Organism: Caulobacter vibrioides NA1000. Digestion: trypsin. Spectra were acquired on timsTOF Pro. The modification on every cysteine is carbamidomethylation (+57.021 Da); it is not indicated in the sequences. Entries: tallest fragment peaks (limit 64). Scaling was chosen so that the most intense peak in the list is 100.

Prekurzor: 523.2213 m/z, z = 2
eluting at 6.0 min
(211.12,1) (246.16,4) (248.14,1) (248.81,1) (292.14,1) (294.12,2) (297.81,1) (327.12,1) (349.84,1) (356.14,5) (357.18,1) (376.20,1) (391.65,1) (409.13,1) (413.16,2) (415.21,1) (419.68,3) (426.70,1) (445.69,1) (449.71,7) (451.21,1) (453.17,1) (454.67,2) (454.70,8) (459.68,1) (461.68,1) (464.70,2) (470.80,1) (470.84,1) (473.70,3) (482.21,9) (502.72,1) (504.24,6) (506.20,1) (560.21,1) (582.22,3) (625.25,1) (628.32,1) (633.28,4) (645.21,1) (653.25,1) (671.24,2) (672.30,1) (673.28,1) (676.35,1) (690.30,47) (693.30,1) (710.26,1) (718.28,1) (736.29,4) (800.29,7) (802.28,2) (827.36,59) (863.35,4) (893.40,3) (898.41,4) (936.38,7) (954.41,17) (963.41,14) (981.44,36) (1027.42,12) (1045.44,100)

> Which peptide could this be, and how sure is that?
M[+15.9949]AHGEEEAR, near certain

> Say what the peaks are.
mz,ion
246.16,y2
292.14,b3-CH4SO
327.12,b6-H2O²⁺
356.14,b3
357.18,y3-H2O
391.65,b7-H2O²⁺
413.16,b4
449.71,y8²⁺
453.17,internal HGEE
504.24,y4
633.28,y5
671.24,b6
672.30,y6-H2O
673.28,y6-NH3
690.30,y6
736.29,b7-CH4SO
800.29,b7
827.36,y7
898.41,y8
1045.44,prec

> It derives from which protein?
Tyrosine--tRNA ligase (tyrS, B8GWL9), residues 312 to 320.